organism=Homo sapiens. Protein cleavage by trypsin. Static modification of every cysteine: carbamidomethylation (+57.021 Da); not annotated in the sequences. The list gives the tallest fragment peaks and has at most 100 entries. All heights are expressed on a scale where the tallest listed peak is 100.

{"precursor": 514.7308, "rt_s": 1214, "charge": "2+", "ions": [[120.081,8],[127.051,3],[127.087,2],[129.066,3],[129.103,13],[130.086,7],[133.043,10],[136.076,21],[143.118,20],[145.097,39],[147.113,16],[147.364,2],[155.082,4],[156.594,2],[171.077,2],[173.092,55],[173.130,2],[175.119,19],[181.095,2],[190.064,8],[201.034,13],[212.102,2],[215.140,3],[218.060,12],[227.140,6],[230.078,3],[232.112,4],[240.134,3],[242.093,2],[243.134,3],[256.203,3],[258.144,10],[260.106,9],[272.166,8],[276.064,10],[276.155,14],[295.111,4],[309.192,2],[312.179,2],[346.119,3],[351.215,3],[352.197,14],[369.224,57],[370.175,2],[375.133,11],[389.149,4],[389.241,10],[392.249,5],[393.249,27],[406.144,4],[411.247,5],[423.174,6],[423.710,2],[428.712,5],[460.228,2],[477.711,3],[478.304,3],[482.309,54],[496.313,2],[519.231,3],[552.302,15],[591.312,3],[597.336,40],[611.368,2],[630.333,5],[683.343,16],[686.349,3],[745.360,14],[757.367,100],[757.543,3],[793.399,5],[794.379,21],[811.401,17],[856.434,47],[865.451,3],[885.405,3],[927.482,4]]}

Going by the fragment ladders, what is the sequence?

Precursor neutral mass is 1027.447 Da (m/z 514.7308, charge state 2+).

y series, C-terminal end first, starting from the mass of water plus a proton (19.018):
y1 147.113: +128.095 = K
y2 276.155: +129.042 = E
y3 389.241: +113.086 = L/I
y4 552.302: +163.061 = Y
y5 683.343: +131.041 = M
y6 811.401: +128.058 = Q
Delta (MH+ - last y): 217.05 = a gap, perhaps C(+57.02) + G

b ladder from the N-terminus, baseline proton = 1.007:
b2 218.060: +217.053 = a gap, perhaps C(+57.02) + G
b3 346.119: +128.059 = Q

Together the steps give {217.053}QMYLEK, with each open stretch written as its mass. Each L may be isoleucine.

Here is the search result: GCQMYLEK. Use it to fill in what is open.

217.053 = GC[Carbamidomethyl] (calculated 217.052)
Its calculated mass is 1027.447 Da, and the precursor gives 1027.447.

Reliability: 99%
Fragment annotation: 129.103 = y1-18 | 130.086 = y1-17 | 133.043 = imm C(cam) | 136.076 = imm Y | 147.113 = y1 | 190.064 = a2 | 218.060 = b2 | 258.144 = y2-18 | 276.155 = y2 | 346.119 = b3 | 389.241 = y3 | 477.711 = y7-17^2+ | 552.302 = y4 | 683.343 = y5 | 793.399 = y6-18 | 794.379 = y6-17 | 811.401 = y6
Probably mixed in: TAVCDIPPR, 2+, precursor 514.76. Ions: 173.092 = b2 | 175.119 = y1 | 369.224 = y3 | 482.309 = y4 | 597.336 = y5 | 757.367 = y6 | 856.434 = y7